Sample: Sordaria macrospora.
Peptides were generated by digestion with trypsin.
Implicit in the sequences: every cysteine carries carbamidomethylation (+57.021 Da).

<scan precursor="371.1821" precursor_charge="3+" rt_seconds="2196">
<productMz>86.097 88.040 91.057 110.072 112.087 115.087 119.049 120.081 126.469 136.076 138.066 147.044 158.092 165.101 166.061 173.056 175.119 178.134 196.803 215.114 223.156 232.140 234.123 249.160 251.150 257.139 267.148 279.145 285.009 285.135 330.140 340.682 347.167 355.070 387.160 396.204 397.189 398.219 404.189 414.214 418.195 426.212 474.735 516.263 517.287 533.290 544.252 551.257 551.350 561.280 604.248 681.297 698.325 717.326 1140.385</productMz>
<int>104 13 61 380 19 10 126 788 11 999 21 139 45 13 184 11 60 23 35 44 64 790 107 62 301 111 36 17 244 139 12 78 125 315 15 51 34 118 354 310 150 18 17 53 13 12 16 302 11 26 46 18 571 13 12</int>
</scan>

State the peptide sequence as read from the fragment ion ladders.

The precursor has m/z 371.1821 and charge 3+, which gives a neutral mass of 1110.524 Da.

Stepping through the y ions from the C-terminus, beginning from water plus a proton (19.018):
y1 175.119: +156.101 = R
y2 232.140: +57.021 = G
y3 347.167: +115.027 = D
y4 404.189: +57.022 = G
y5 551.257: +147.068 = F
y6 698.325: +147.068 = F
Going from the last y ion to the whole peptide (MH+): 413.21 = a gap of unknown composition

b series from the N-terminal end, starting value H+ (1.007):
b? 414.214: +413.207 = a gap of unknown composition
b? 561.280: +147.066 = F

Partial sequence: {413.207}FFGDGR.

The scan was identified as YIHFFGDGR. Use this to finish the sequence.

- YIH: calculated 413.206, observed 413.207
Peptide mass: 1110.525 Da (calculated).

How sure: high
Fragment assignments:
mz,ion
86.097,imm. L/I
88.040,imm. D
110.072,imm. H
112.087,imm. R-17
120.081,imm. F
136.076,imm. Y
158.092,y1-17
173.056,GD internal
175.119,y1
215.114,y2-17
223.156,IH-28 internal
232.140,y2
249.160,a2
251.150,IH internal
257.139,HF-28 internal
285.135,HF internal
330.140,y3-17
347.167,y3
387.160,y4-17
396.204,b3-18
398.219,IHF internal
404.189,y4
414.214,b3
418.195,y7^2+
474.735,y8^2+
533.290,a4
551.257,y5
561.280,b4
681.297,y6-17
698.325,y6